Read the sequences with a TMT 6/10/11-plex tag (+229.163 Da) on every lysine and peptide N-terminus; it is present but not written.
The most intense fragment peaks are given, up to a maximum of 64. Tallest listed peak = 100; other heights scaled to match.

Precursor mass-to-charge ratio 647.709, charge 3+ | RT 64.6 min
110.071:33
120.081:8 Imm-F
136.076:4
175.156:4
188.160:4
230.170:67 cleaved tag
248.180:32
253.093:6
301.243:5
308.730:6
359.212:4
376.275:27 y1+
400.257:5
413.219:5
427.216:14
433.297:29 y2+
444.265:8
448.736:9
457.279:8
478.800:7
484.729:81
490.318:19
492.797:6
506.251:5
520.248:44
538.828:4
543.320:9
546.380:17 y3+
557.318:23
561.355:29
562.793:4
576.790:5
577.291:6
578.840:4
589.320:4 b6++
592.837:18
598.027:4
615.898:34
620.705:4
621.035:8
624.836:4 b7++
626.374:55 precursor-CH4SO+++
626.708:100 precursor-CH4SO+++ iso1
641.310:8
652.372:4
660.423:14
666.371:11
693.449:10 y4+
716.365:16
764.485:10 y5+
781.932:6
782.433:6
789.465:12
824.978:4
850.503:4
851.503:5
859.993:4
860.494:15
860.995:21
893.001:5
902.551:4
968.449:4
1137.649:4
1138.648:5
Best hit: M(+15.99)KENAEAFLGK
Estimated confidence: 0.90
Elemental formula: C78[13C]12H148N17[15N]3O24S
Theoretical neutral mass: 1940.1010 Da
Intensity explained: 35%
Backbone bonds with an ion: 5 of 10
From protein: Heat shock 70 kDa protein (P11144)
Measured neutral mass: 1940.105 Da
Residues the ladder does not order: M1-E6

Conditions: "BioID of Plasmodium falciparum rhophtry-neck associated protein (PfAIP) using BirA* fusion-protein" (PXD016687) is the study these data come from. Organism of origin: Plasmodium falciparum. Experimental condition: material: schizont-infected erythrocytes; genotype: PfAIP-2xFKBP-GFP with mCherry-FRB-BirA* ligase; extract: streptavidin enrichment of biotinylated proteins; method: TMT labelling, nanoLC-MS/MS Q Exactive Plus, positive DDA; mixed samples: rapalog-treated and untreated. Digest: trypsin.